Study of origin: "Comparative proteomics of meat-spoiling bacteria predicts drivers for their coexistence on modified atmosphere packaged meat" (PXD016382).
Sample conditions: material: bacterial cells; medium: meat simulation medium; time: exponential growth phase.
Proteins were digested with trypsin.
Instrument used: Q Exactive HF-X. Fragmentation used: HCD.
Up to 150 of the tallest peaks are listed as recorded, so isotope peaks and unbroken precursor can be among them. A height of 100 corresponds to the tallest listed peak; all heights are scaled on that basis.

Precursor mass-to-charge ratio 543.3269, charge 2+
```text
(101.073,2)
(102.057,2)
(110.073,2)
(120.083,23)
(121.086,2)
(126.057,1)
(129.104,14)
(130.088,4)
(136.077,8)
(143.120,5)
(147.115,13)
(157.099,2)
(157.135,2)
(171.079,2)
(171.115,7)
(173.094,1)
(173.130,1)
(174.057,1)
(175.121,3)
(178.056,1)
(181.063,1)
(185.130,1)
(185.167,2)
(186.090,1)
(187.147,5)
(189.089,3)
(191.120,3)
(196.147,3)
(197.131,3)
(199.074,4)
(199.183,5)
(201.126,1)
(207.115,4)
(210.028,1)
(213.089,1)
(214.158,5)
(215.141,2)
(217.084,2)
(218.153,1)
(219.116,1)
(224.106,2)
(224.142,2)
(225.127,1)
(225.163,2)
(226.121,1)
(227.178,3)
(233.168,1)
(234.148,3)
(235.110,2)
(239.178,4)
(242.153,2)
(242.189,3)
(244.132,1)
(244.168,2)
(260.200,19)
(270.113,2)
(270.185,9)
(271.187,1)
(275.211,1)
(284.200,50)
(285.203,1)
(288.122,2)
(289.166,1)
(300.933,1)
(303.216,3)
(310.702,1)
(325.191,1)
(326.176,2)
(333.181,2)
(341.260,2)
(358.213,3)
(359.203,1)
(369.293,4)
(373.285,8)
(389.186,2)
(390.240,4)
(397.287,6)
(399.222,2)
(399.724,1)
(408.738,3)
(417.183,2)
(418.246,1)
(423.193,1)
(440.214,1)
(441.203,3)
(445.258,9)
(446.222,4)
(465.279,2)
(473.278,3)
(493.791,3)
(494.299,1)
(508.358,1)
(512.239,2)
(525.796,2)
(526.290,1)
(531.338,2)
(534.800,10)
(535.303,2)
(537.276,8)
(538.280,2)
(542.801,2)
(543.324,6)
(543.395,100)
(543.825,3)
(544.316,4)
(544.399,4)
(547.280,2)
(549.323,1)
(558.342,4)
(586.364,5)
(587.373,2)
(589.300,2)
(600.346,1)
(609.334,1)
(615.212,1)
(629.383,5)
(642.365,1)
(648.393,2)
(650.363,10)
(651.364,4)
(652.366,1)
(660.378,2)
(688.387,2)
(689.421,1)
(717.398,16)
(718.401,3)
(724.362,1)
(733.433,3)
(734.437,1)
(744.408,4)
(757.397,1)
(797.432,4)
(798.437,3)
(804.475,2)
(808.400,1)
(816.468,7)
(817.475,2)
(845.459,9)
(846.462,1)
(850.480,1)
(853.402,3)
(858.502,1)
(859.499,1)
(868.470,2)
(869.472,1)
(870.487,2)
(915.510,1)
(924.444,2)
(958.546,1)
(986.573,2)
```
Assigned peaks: {"147.115": "y(1) +K", "303.216": "y(2) +R", "418.246": "y(3) +D", "660.378": "y(5) +EL", "717.398": "y(6) +G", "359.203": "y(6)++", "816.468": "y(7) +V", "408.738": "y(7)++", "465.279": "y(8)++ +L", "986.573": "y(9) +G", "493.791": "y(9)++", "157.099": "b(2) +VG", "270.185": "b(3) +L", "130.088": "y(1)-NH3", "642.365": "y(5)-H2O", "129.104": "a(2)", "242.189": "a(3)", "543.324": "p++", "102.057": "immonium E", "271.187": "b(3) M+1", "543.825": "p++ M+1", "718.401": "y(6) M+1", "817.475": "y(7) M+1"}
Interpretation: VGLVGELDRK (high, 99%)
PTMs: none | Monoisotopic mass: 1084.6241 Da | Error: +14.0 ppm | Residues the ladder does not order: E6-L7
Another precursor seems to contribute: ESAFLM[+15.9949]SGVK, charge 2, m/z 542.78; its peaks: b(2) 217.084, b(3) 288.122, y(4) 390.240, y(5) 537.276, y(6) 650.363, y(7) 797.432, y(8) 868.470